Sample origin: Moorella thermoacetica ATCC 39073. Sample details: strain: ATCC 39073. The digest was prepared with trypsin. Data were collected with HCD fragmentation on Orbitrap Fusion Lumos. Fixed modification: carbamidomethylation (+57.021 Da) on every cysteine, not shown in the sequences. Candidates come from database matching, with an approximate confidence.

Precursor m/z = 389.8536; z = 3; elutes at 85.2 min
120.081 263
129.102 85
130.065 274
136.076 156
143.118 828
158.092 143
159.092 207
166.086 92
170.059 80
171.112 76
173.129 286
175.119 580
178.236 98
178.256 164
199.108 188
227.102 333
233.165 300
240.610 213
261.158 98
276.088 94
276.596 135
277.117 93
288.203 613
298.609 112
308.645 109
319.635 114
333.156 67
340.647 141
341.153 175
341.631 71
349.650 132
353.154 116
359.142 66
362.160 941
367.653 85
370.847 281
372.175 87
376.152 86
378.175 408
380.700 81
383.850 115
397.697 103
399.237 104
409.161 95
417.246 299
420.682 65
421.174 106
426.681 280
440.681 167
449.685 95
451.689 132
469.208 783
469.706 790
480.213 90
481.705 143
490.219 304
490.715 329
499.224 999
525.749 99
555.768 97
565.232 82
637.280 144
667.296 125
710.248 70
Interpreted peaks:
m/z 143.118: a2
m/z 158.092: y1-NH3
m/z 159.092: imm. W
m/z 171.112: b2
m/z 175.119: y1
m/z 288.203: y2
m/z 370.847: y9 3+
m/z 383.850: prec-H2O 3+
m/z 399.237: y3-H2O
m/z 417.246: y3
m/z 490.219: y8-H2O 2+
m/z 490.715: y8-NH3 2+
m/z 499.224: y8 2+
m/z 555.768: y9 2+
m/z 565.232: b6
ID: GLGLEGWELR and a calcium ion in place of two protons (+37.947 Da), position not fixed by the fragments (confidence 90%)
Source protein: Pyridinium-3,5-bisthiocarboxylic acid mononucleotide nickel insertion protein (larC, Q2RFJ5)
Position in protein: 37-46
Protein's organism: Moorella thermoacetica